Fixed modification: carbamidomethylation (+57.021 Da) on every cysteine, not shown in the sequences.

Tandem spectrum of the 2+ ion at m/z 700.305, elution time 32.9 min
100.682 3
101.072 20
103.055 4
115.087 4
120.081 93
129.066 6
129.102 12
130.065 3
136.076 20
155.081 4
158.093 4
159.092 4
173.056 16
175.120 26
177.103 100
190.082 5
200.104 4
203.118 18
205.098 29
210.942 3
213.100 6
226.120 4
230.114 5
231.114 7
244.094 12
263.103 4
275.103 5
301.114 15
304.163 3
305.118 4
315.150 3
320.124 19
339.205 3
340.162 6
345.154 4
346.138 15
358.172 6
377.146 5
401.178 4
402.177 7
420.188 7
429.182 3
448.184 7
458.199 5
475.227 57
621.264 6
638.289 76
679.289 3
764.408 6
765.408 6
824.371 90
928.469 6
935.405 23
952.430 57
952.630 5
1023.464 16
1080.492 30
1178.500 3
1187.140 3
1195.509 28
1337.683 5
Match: GFDGAQWYGNER (0.99)
Modified residues: none | Formula: C62H82N18O20 | Bonds covered: 9 of 11 | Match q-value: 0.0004 | Source protein: NADP-dependent oxidoreductase domain-containing protein (SMACR_03933, A0A8S9A1G3)
Annotated peaks: 177.10: a2 | 120.08: imm. F | 824.37: y6 | 638.29: y5 | 952.43: y7 | 475.23: y4 | 1080.49: y9 | 205.10: b2 | 1195.51: y10 | 175.12: y1 | 935.41: y7-NH3 | 136.08: imm. Y | 101.07: imm. Q | 320.12: b3 | 173.06: int. DG | 1023.46: y8 | 301.11: int. GNE | 244.09: int. NE | 420.19: a5 | 448.18: b5 | 621.26: y5-NH3 | 129.07: int. GA | 377.15: b4 | 458.20: y4-NH3 | 263.10: int. FD | 401.18: y3-NH3 | 158.09: y1-NH3 | 200.10: int. AQ | 159.09: imm. W | 304.16: y2

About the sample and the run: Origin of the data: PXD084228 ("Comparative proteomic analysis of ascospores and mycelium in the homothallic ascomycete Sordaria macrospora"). Origin (species): Sordaria macrospora. Sample conditions: genotype: wild type; medium: SWG medium. Proteolysis was carried out with trypsin. The peptide ions were fragmented by HCD; the mass spectrometer was Q Exactive HF.